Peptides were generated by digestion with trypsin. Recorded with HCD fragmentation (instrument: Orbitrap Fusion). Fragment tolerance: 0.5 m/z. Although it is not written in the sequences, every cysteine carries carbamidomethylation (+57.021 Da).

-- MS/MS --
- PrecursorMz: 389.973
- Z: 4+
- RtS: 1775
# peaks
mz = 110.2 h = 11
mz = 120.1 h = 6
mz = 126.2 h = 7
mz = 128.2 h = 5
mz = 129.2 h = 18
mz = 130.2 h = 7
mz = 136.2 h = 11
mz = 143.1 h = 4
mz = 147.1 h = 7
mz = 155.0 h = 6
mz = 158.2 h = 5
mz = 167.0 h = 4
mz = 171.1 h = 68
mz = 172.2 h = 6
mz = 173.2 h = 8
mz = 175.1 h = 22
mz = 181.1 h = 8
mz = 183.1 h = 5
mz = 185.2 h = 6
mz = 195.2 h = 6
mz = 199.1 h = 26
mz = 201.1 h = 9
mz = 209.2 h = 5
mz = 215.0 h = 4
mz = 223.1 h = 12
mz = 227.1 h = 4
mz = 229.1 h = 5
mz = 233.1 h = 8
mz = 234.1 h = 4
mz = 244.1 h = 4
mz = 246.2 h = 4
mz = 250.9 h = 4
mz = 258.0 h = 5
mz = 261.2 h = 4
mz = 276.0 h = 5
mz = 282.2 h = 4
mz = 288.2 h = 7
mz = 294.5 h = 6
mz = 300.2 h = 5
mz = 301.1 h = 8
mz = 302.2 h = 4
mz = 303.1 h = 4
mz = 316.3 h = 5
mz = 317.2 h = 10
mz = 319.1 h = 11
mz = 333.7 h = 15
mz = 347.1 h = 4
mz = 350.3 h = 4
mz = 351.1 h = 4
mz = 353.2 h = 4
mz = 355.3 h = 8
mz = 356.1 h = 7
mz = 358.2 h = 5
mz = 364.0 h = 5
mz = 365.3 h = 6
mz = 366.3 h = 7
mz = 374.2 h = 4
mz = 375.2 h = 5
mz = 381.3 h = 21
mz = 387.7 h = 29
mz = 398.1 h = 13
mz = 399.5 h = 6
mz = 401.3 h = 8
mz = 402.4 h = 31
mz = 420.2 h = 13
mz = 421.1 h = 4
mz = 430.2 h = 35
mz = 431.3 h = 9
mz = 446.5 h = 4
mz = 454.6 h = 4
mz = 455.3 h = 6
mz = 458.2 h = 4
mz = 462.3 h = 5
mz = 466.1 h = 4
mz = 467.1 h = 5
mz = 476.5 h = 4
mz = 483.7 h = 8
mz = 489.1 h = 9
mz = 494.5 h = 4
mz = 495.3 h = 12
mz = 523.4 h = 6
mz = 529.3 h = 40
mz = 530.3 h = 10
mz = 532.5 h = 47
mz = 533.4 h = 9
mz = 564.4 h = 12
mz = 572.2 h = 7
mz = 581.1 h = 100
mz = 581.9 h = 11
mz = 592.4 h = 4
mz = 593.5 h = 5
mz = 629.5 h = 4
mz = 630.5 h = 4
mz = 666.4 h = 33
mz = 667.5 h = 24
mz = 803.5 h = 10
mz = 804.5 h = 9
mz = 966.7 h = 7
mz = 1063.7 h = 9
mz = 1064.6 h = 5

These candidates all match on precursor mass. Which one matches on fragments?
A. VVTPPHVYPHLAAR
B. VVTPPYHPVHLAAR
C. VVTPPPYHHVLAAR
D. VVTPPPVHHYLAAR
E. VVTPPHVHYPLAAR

C fits best.

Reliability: 99%
Ions assigned:
- 175.1: y1
- 246.2: y2
- 317.2: y3
- 430.2: y4
- 529.3: y5
- 666.4: y6
- 333.7: y6²⁺
- 803.5: y7
- 402.4: y7²⁺
- 1063.7: y9
- 532.5: y9²⁺
- 355.3: y9³⁺
- 581.1: y10²⁺
- 387.7: y10³⁺
- 629.5: y11²⁺
- 420.2: y11³⁺
- 199.1: b2
- 564.4: b10²⁺
- 229.1: y2-NH3
- 181.1: b2-H2O
- 171.1: a2
- 110.2: immonium H
- 136.2: immonium Y
- 431.3: y4+i
- 530.3: y5+i
- 1064.6: y9+i